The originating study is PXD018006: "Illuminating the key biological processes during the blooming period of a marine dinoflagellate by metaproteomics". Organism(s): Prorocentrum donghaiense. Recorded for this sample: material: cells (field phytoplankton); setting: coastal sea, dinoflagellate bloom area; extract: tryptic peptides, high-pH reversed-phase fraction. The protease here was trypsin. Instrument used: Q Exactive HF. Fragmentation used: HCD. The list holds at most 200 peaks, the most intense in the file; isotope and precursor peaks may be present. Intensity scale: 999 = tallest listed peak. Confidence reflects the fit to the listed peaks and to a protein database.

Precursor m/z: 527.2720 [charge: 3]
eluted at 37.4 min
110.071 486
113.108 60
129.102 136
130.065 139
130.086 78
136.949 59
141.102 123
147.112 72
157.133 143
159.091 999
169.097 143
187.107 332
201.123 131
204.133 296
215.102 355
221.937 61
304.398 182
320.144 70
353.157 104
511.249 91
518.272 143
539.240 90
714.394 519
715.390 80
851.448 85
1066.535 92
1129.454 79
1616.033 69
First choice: VDIWSGAHPVWQGK
P(correct): 99%
Monoisotopic mass: 1578.7943 Da; Mass error: -0.1 ppm; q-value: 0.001; Protein: Large ribosomal subunit protein bL31c (PCOR1329_LOCUS4491, A0ABN9PS52); Position in protein: 121-134; Observed mass: 1578.794 Da
Peaks accounted for:
imm H 110.071
y1-H2O 129.102
y1-NH3 130.086
y1 147.112
imm W 159.091
a2 187.107
y2 204.133
b2 215.102
SGAH internal 353.157
y4 518.272
y6 714.394
y7 851.448
y10 1066.535